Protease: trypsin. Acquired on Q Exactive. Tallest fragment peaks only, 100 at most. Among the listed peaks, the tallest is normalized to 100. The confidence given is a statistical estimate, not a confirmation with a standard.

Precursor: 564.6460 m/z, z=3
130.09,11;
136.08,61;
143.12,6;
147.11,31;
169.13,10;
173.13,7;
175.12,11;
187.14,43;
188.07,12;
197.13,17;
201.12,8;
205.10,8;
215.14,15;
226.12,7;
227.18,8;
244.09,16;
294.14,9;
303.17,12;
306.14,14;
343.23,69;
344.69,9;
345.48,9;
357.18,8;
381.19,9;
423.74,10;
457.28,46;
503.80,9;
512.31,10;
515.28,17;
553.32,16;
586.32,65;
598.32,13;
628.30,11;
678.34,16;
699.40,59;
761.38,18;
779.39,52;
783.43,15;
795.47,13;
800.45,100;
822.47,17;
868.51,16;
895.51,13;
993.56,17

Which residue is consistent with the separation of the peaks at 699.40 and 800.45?
A difference of 101.05 is observed; it matches threonine (T), residue mass 101.05.

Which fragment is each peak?
| m/z | ion |
|---|---|
| 147.11 | y1 +K |
| 343.23 | y3 +PV |
| 457.28 | y4 +N |
| 586.32 | y5 +E |
| 699.40 | y6 +L |
| 800.45 | y7 +T |
| 515.28 | b5 |
| 678.34 | b6 +Y |
| 779.39 | b7 +T |
| 130.09 | y1-NH3 |
| 783.43 | y7-NH3 |
| 895.51 | y8-H2O |
| 761.38 | b7-H2O |
| 381.19 | b7-H2O^2 |
| 169.13 | int. PV-CO |
| 187.14 | int. TL-CO |
| 197.13 | int. PV |
| 215.14 | int. TL |
| 244.09 | int. EN |
| 357.18 | int. LEN |
| 136.08 | Imm-Y |

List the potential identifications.
TDKGIYTLTLENPVK - 99%